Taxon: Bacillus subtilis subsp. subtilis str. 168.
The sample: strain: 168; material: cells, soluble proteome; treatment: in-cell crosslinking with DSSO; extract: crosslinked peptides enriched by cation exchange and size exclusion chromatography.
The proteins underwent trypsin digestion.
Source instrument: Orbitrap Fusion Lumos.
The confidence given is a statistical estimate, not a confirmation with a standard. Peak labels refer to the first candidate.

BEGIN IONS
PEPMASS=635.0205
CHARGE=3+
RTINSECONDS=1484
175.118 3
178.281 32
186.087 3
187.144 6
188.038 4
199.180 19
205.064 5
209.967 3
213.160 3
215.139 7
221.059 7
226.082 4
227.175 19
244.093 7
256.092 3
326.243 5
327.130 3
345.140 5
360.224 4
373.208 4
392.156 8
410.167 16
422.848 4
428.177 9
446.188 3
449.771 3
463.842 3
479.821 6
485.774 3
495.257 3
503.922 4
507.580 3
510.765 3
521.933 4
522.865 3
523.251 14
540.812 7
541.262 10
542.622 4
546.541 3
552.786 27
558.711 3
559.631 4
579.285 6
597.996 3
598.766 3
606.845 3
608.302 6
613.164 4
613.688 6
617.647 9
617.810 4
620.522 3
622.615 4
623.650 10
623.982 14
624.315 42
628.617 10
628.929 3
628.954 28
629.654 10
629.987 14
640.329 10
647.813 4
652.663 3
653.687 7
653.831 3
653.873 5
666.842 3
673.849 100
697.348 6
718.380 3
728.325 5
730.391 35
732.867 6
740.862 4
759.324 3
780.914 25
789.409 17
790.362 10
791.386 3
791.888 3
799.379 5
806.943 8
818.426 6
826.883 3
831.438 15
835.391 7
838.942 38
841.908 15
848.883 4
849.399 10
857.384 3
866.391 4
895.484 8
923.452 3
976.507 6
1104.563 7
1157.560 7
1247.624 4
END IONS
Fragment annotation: y3 +VNK 360.22; y8 923.45; y10 +PH 1157.56; y10^2 579.29; y11^2 +H 647.81; y12^2 +V 697.35; y13^2 +A 732.87; y14^2 +L 789.41; y15^2 +V 838.94; y15^3 559.63; y16^2 +L 895.48; b2 +IL 227.18; b3 +V 326.24; y15-64^2 806.94; a2 199.18; precursor-64^3 613.69
Proposed peptides:
* ILVLAVHPHM[+15.9949]ETSVVNK, firm
PTMs: oxidation on M10 | Elemental formula: C85H143N23O24S | Precursor mass error: -0.0 ppm | Matched intensity: 18% | Bond coverage: 9 of 16 | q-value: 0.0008 | Source protein: General stress protein 14 (ywrO, P80871) | Position in protein: 3-19 | Taxon: Bacillus subtilis | Order not shown by the fragments: P8-H9, M10-V14, V15-K17